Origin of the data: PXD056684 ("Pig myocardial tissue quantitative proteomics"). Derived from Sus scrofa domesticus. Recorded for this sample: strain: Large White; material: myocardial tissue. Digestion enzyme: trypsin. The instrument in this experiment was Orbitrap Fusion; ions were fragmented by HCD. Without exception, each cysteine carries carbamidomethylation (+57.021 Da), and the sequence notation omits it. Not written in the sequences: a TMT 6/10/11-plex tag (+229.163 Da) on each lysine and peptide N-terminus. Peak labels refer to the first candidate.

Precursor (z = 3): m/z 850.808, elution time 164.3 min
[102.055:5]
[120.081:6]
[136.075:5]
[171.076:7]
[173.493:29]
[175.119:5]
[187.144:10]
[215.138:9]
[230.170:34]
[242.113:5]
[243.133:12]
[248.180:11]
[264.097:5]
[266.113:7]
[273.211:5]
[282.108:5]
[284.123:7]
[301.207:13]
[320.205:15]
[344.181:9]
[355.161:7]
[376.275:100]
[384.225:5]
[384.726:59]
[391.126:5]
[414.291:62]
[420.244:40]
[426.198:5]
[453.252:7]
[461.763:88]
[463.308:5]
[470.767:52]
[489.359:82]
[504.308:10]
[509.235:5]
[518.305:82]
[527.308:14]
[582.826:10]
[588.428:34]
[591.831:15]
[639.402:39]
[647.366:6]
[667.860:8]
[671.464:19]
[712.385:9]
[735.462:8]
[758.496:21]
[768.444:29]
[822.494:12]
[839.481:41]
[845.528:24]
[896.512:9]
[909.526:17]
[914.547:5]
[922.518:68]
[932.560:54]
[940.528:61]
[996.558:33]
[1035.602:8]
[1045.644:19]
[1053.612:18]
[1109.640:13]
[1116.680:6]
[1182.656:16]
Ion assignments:
y1: 376.275
y2: 489.359
b7-H2O: 922.518
b2: 414.291
b7: 940.528
y7-CH4SO: 932.560
b6: 839.481
b4: 639.402
y3: 588.428
tag ion: 230.170
y7: 996.558
b5: 768.444
y6-CH4SO: 845.528
y5-CH4SO: 758.496
y8-CH4SO: 1045.644
y4-CH4SO: 671.464
b8: 1053.612
y6: 909.526
b9: 1182.656
y8: 1109.640
b1: 301.207
y5: 822.494
internal IE: 243.133
internal TI-CO: 187.144
internal TI: 215.138
internal TIE: 344.181
y4: 735.462
b8-H2O: 1035.602
internal PQE: 355.161
y9-CH4SO: 1116.680
internal PQEA: 426.198
a1: 273.211
Imm-E: 102.055
First choice: ALPQEATIESTAISSSM(ox)VIK (confidence 0.99)
Mods: oxidation on M17; Share of listed intensity explained: 62%; Cleavages seen: 16 of 19; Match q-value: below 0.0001; Stretches of unproven order: P3-Q4, S10-A12